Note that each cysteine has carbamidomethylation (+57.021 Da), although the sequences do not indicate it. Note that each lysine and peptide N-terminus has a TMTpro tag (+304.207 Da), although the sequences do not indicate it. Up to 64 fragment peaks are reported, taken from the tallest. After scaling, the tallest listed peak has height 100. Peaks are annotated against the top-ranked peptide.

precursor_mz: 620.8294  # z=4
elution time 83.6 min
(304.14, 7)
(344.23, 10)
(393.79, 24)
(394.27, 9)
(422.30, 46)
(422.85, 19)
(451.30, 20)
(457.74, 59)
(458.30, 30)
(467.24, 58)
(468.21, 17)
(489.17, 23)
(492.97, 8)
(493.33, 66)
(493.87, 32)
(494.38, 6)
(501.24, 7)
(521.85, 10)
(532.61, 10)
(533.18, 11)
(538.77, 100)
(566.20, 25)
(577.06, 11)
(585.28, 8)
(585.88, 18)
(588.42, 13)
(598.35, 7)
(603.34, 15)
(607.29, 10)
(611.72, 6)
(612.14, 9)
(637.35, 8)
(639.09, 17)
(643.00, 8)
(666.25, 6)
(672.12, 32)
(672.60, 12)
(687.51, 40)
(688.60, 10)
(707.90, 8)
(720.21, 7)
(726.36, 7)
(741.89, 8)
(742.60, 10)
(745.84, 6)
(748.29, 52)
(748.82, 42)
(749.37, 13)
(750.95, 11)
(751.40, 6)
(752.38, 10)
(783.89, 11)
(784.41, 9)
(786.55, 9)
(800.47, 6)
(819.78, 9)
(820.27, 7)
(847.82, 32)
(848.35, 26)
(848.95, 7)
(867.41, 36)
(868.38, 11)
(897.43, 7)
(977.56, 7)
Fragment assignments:
304.14 → y2
467.24 → y3
566.20 → y4
637.35 → y5
752.38 → y6
867.41 → y7
748.29 → y14^2
783.89 → y15^2
847.82 → y17^2
897.43 → y18^2
588.42 → b3
687.51 → b4
786.55 → b5
607.29 → b11^2
643.00 → b12^2
750.95 → b14^2
598.35 → b11-H2O^2
741.89 → b14-H2O^2
468.21 → y3 iso1
688.60 → b4 iso1
868.38 → y7 iso1
Best candidate: GILVVGAAGNGAESLDDAVYER
Confidence: very high, 99%
Not ruled out: none
Modified residues: only the fixed ones
Formula: C101[13C]7H175N27[15N]2O37
Monoisotopic mass: 2479.2879 Da
Error: +0.2 ppm
Matched intensity: 33%
Bond coverage: 14 of 21
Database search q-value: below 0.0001
Protein's organism: Streptomyces formicae
Neutral mass: 2479.288 Da
Order not fixed by the main ion series: G1-L3, G6-A7, G9-G11, E13-S14, E21-R22

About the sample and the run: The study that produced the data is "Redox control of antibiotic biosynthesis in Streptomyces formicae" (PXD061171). Species sampled: Streptomyces formicae. Sample conditions: material: whole-cell biomass; medium: SFM agar; time: 5 days growth. The proteins underwent trypsin digestion. Mass spectrometer Orbitrap Eclipse, fragmentation CID. MS2 resolution: low (0.5 m/z tolerance).